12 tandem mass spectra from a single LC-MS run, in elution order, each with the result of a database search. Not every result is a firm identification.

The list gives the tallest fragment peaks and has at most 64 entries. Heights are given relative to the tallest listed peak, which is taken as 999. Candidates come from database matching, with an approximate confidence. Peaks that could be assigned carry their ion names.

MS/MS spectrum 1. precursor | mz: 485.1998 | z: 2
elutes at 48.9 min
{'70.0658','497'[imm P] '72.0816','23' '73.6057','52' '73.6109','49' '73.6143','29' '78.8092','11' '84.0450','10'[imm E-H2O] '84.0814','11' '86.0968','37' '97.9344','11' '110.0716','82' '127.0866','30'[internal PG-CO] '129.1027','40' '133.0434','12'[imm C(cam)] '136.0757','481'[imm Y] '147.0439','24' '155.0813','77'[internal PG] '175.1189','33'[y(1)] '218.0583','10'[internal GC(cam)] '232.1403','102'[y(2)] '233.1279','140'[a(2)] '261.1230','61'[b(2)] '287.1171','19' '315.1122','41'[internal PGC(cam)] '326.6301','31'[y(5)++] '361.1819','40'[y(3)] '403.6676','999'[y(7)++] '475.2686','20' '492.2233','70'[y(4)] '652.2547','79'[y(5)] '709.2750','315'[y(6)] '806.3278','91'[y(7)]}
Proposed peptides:
* YPGC(cam)MEGR [99%]
Formula: C39H60N12O13S2
Calculated monoisotopic mass: 968.3844 Da
Intensity explained: 88%
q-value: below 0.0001

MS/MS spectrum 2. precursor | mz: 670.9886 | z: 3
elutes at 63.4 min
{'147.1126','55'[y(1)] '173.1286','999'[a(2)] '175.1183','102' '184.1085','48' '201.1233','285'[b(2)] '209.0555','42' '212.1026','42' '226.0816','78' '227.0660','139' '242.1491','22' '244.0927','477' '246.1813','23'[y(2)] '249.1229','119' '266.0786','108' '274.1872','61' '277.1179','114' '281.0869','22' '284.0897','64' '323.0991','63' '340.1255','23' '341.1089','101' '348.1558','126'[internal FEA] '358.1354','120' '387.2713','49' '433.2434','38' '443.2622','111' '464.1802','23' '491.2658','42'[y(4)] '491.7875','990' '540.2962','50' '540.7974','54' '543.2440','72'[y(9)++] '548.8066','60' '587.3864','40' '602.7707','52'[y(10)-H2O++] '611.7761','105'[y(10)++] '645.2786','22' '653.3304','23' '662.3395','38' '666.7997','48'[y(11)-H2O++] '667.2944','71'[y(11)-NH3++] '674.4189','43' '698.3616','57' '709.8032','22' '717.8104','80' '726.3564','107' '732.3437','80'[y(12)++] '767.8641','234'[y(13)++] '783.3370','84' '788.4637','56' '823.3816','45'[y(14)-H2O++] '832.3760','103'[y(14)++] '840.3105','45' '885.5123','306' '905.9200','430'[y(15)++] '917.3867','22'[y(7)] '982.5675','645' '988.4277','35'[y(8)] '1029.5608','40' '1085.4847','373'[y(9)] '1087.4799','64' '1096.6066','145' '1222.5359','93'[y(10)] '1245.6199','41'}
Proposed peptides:
* TVFEALQHPAC(cam)HENMVK [99%]
Formula: C87H135N25O26S2
Calculated monoisotopic mass: 2009.9452 Da
Intensity explained: 40%
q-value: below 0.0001

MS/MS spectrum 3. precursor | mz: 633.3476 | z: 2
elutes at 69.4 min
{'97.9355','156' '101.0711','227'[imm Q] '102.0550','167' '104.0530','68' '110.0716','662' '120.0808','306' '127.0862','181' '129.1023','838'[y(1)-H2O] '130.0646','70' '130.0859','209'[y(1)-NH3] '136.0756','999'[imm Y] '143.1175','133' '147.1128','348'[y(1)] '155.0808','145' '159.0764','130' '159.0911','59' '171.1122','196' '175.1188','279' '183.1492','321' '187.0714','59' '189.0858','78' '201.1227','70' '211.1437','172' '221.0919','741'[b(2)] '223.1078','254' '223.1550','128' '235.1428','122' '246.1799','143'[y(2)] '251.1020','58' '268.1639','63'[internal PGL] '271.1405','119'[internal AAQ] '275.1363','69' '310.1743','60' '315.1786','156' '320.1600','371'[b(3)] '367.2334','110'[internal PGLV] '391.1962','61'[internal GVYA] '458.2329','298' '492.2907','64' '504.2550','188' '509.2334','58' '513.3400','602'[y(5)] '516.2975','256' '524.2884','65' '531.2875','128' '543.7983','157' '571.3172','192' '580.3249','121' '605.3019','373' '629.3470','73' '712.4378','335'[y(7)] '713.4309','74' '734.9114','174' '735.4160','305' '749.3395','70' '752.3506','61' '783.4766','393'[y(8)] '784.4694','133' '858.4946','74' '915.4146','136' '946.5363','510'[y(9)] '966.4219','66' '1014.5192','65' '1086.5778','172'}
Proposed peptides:
* YGVYAAQPGLVK [99%]
Formula: C60H92N14O16
Calculated monoisotopic mass: 1264.6816 Da
Intensity explained: 45%
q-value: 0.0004

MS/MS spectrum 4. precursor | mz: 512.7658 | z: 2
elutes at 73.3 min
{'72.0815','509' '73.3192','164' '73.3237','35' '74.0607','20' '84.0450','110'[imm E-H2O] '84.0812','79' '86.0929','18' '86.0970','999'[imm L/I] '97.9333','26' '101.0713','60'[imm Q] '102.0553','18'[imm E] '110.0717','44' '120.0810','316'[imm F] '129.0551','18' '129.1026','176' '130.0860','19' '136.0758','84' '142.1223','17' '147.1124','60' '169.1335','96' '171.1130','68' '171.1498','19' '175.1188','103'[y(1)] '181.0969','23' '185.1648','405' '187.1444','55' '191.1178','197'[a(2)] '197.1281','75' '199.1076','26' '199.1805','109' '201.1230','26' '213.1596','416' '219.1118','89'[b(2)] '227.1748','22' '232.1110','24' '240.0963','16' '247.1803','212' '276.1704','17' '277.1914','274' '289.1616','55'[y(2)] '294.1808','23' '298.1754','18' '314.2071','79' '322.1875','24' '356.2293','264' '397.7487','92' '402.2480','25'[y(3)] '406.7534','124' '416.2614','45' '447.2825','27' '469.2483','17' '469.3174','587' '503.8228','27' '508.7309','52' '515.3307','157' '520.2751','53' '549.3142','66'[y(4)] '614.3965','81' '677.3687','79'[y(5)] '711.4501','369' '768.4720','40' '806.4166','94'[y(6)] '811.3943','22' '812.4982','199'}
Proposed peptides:
* AFEQFINR [99%]
Formula: C47H69N13O13
Calculated monoisotopic mass: 1023.5138 Da
Intensity explained: 29%
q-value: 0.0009

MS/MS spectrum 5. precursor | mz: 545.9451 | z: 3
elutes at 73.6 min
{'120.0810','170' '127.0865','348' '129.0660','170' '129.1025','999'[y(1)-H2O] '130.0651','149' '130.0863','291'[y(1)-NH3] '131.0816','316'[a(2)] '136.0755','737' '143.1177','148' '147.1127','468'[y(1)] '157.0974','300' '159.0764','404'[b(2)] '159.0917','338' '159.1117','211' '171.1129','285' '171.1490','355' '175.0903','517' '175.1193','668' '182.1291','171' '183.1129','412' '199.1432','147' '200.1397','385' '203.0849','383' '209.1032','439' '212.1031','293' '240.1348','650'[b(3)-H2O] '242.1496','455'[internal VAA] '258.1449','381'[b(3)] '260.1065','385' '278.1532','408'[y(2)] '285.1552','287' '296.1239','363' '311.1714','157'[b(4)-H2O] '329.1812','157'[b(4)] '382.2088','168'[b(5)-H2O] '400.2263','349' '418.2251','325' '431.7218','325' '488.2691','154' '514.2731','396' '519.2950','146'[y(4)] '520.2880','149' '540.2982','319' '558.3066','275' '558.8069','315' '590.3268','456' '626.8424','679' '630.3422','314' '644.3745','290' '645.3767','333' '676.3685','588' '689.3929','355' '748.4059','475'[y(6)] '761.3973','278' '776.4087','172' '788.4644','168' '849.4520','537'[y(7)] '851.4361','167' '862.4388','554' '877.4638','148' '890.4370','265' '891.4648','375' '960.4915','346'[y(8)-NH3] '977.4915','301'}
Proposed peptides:
* ASVAAMQQTTQQIMK [99%]
Formula: C67H118N20O23S2
Calculated monoisotopic mass: 1634.8120 Da
Intensity explained: 29%
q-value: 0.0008

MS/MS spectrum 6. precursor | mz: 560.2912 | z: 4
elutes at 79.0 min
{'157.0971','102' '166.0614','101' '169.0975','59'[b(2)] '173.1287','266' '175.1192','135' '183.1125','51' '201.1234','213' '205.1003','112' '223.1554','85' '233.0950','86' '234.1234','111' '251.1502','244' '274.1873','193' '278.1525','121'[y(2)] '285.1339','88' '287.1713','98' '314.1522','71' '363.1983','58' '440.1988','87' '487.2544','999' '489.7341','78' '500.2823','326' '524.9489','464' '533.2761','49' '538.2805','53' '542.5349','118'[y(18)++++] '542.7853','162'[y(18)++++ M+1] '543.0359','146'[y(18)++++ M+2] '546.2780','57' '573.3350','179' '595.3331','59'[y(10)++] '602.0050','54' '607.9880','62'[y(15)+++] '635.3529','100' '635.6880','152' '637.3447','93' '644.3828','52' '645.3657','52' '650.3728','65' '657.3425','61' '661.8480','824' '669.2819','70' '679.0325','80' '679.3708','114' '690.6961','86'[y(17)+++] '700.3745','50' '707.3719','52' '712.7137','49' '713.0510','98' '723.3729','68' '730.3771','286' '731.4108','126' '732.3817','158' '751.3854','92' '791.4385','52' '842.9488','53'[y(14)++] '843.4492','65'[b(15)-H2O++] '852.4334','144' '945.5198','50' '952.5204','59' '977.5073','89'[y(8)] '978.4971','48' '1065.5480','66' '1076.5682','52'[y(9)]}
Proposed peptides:
* APTFHHMQVLVNTVKQEMK [90%]
Formula: C99H160N28O27S2
Calculated monoisotopic mass: 2237.1449 Da
Intensity explained: 13%
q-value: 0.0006

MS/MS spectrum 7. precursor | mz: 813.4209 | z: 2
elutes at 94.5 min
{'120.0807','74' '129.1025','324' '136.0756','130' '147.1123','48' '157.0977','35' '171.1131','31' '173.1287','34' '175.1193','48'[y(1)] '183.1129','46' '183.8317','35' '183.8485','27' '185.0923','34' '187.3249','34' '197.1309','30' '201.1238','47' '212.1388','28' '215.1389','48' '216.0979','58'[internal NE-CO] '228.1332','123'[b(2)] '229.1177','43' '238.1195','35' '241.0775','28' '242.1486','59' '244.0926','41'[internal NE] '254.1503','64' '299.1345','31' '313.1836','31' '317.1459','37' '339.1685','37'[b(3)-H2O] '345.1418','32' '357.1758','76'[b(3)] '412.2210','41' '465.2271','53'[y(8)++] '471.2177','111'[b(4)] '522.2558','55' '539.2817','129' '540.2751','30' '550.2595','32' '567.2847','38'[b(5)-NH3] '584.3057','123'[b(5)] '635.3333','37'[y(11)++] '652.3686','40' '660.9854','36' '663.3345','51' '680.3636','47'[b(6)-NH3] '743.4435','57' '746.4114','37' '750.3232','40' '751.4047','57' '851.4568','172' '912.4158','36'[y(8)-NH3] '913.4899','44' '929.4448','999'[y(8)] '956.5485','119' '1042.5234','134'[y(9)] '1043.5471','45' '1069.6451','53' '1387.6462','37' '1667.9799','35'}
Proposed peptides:
* LNENLLPPGEWTSR [90%]
Formula: C72H112N20O23
Calculated monoisotopic mass: 1624.8209 Da
Intensity explained: 44%
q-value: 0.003

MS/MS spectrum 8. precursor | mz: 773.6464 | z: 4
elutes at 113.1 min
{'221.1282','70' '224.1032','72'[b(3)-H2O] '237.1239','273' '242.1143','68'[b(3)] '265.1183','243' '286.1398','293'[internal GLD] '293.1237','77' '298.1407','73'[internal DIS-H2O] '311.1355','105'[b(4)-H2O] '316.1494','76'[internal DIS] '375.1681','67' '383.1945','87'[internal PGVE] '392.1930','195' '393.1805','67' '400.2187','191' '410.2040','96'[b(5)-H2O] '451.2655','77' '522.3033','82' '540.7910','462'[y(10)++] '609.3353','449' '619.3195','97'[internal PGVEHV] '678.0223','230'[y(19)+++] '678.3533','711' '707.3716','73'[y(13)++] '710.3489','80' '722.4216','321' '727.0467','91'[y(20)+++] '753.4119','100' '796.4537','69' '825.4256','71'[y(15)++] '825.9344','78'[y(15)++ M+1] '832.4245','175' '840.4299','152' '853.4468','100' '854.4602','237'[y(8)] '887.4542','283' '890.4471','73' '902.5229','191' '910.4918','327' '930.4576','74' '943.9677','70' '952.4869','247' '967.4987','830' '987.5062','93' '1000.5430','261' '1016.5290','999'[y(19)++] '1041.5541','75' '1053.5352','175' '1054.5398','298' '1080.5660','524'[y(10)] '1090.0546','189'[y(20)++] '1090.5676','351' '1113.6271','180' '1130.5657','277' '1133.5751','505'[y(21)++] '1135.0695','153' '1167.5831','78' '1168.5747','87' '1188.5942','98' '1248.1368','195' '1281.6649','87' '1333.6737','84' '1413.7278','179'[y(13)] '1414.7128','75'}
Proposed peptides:
* GPSSVGLDISFPGVEHVYGIPEHADSLALK [90%]
Formula: C140H215N35O44
Calculated monoisotopic mass: 3090.5662 Da
Intensity explained: 36%
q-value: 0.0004
Probably co-isolated: AEEKPVVSFGGSYGGMLSAYLR (3+, m/z 773.39): 451.2655 y(3), 522.3033 y(4), 609.3353 y(5), 722.4216 y(6), 753.4119 b(7), 967.4987 y(9), 987.5062 b(9), 1130.5657 y(10), 1188.5942 b(12)

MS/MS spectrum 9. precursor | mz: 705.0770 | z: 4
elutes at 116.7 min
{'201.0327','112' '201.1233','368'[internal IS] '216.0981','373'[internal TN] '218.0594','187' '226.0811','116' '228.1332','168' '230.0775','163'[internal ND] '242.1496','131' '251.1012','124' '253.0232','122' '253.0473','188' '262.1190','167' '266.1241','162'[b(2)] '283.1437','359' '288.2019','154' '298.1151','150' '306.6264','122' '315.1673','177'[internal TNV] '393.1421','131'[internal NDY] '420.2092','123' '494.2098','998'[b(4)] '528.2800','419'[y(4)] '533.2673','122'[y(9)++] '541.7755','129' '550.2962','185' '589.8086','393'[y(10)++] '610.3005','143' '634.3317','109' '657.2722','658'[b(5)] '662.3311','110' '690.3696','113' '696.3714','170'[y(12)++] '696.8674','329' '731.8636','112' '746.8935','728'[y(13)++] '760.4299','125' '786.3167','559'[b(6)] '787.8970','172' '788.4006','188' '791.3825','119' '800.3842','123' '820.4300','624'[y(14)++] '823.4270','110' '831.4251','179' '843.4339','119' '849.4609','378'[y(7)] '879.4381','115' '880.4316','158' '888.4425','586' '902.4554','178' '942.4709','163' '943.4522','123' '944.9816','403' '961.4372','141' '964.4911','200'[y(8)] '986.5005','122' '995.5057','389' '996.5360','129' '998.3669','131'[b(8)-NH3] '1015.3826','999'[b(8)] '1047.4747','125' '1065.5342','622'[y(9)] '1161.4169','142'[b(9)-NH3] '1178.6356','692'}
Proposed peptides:
* HQNNYENDYFTNVITDHAISFFK [99%]
Formula: C128H177N33O40
Calculated monoisotopic mass: 2816.2831 Da
Intensity explained: 52%
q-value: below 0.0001

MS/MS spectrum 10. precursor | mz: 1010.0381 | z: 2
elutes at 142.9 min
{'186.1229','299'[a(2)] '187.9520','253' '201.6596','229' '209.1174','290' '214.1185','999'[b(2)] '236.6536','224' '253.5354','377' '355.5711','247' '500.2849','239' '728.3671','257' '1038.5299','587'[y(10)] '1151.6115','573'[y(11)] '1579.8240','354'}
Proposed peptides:
* NVVQNEALIAMTVMASTVK [60%]

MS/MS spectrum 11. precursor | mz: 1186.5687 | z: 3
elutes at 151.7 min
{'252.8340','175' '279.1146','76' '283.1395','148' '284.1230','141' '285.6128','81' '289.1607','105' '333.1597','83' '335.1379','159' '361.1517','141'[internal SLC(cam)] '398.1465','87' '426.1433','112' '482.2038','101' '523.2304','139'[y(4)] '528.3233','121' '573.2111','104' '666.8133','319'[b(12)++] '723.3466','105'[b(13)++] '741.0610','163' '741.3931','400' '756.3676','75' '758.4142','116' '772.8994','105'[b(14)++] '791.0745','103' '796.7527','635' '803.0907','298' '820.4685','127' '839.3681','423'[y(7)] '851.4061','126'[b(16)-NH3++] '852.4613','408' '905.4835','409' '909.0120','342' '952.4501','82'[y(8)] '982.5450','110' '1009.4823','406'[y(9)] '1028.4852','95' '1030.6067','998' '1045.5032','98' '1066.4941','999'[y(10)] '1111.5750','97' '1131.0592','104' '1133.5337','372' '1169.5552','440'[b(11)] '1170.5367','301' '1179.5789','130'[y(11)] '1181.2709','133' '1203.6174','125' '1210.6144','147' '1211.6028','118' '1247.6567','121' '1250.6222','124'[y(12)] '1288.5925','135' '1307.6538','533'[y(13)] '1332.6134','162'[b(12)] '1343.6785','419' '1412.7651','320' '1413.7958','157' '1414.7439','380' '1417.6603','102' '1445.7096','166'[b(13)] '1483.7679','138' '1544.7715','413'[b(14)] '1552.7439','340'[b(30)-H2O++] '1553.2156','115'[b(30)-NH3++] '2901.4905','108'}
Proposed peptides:
* HAGYAEIDQLAYLVSSLC(cam)C(cam)VGALGGLSTQSTC(cam)R [90%]
Formula: C150H241N43O51S3
Calculated monoisotopic mass: 3556.6749 Da
Intensity explained: 37%
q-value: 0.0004

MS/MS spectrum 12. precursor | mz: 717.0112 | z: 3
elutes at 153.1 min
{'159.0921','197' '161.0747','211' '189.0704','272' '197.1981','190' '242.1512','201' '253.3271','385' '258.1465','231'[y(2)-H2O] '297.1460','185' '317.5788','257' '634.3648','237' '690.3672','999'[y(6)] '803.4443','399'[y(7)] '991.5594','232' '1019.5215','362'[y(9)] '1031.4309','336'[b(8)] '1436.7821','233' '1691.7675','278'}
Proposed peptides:
* YDVDEVYFVSEIAETLEK [60%]

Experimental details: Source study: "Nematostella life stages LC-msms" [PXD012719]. The sample material stems from Nematostella vectensis. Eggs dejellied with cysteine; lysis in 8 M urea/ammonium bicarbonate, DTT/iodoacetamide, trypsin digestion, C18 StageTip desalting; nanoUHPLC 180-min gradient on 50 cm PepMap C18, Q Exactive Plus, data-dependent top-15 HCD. The enzyme used for digestion was trypsin. Fragmentation = HCD.